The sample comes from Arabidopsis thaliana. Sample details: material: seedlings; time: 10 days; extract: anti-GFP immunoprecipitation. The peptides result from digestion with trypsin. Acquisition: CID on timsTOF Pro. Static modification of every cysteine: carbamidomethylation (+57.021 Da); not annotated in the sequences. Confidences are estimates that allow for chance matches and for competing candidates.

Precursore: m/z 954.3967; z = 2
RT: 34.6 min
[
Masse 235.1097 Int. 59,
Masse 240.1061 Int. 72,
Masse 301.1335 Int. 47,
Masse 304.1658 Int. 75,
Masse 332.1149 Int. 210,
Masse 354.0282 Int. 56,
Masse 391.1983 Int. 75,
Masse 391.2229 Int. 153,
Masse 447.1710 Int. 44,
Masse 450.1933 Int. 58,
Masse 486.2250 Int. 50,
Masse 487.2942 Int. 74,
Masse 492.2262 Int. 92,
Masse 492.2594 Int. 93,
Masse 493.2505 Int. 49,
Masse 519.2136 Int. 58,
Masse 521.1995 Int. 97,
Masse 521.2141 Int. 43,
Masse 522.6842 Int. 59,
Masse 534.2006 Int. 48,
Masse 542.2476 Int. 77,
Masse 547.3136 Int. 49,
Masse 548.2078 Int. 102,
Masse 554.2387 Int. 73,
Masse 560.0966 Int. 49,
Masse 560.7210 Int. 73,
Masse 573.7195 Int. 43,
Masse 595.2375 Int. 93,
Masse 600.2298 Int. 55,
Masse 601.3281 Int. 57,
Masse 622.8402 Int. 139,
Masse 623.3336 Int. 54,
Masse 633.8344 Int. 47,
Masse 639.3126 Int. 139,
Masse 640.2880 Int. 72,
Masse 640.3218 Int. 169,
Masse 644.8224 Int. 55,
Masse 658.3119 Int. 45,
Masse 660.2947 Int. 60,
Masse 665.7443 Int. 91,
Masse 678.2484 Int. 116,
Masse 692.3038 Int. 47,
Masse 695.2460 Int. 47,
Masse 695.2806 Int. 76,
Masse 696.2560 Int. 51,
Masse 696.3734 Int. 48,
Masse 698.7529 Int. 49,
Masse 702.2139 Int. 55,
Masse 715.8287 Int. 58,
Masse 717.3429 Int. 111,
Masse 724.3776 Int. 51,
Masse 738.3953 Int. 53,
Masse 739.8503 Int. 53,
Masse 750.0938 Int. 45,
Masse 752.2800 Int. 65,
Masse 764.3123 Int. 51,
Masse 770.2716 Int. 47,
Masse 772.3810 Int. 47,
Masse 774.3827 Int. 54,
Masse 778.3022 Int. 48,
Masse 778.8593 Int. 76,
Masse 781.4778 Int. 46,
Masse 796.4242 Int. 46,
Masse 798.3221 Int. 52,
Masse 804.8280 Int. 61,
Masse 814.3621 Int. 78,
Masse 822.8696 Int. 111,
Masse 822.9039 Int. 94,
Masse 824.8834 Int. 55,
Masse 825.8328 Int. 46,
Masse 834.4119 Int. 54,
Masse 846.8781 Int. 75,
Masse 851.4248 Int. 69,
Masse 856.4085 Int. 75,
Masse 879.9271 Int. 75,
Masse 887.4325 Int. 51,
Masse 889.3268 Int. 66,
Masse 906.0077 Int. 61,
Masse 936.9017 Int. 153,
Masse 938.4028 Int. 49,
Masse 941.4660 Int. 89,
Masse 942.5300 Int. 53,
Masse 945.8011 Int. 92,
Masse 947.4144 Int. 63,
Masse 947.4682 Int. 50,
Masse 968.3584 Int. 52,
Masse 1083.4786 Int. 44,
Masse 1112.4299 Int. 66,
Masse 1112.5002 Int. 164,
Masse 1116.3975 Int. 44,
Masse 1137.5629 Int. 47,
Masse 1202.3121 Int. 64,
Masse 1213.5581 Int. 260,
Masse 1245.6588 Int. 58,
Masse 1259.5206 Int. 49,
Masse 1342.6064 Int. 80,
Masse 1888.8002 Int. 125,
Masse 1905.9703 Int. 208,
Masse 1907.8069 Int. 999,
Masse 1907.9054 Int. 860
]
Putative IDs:
1. TDDFSETGDSDVFTSER [0.90]
Modified residues: none | Theoretical neutral mass: 1906.7705 Da | Precursor mass error: +4.4 ppm | Intensity explained: 25% | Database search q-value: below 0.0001 | Measured neutral mass: 1906.779 Da | Order not fixed by the main ion series: T1-D3, F4-S5, G8-D9, S10-D11, F13-T14, E16-R17
Interpreted peaks:
1907.8069 → precursor+
1213.5581 → y(11)+
332.1149 → b(3)+
1112.5002 → y(10)+
639.3126 → y(5)+
548.2078 → b(5)-H2O+
1342.6064 → y(12)+
304.1658 → y(2)+
391.1983 → y(3)+
738.3953 → y(6)+
968.3584 → b(9)+
778.3022 → b(7)-H2O+